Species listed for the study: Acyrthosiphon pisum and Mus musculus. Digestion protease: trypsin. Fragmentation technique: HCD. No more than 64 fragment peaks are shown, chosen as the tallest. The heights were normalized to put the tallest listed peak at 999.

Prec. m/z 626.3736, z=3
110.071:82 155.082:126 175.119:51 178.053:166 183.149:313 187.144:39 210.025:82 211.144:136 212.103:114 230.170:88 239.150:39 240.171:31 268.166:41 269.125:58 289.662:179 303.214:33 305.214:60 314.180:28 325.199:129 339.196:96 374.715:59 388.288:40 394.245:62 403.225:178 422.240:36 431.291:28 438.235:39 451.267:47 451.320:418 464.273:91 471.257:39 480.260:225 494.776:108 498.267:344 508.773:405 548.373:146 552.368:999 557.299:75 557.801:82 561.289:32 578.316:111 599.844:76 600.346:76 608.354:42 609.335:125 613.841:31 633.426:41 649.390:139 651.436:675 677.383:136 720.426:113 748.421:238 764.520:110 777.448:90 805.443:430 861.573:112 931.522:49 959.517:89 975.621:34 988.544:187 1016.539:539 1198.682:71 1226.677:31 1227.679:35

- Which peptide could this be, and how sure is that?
  VRAHNVAGPGGPIVTK(+304.21) [0.99]

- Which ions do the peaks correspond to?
  110.071  Imm-H
155.082  int GP
183.149  int PI-CO
211.144  int PI
212.103  int GPG
239.150  b2-NH3
268.166  int GPI
269.125  int GPGG
289.662  b5^2
305.214  cleaved tag
339.196  b6^2
374.715  b7^2
403.225  b8^2
422.240  int PGGPI
431.291  y5^2
451.320  y1
464.273  b4
471.257  b10-H2O^2
480.260  b10^2
508.773  b11^2
552.368  y2
557.299  b12^2
557.801  b12^2 iso1
561.289  b5-NH3
578.316  b5
613.841  b13^2
633.426  y3-H2O
649.390  a6
651.436  y3
677.383  b6
720.426  a7
748.421  b7
764.520  y4
777.448  a8
805.443  b8
861.573  y5
931.522  a10
959.517  b10
975.621  y7
988.544  a11
1016.539  b11
1198.682  a13
1226.677  b13
1227.679  b13 iso1

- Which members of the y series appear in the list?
  y1, y2, y3, y4, y5 and y7.

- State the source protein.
  Myosin-binding protein C, cardiac-type (Mybpc3, O70468, Mus musculus), residues 940 to 955.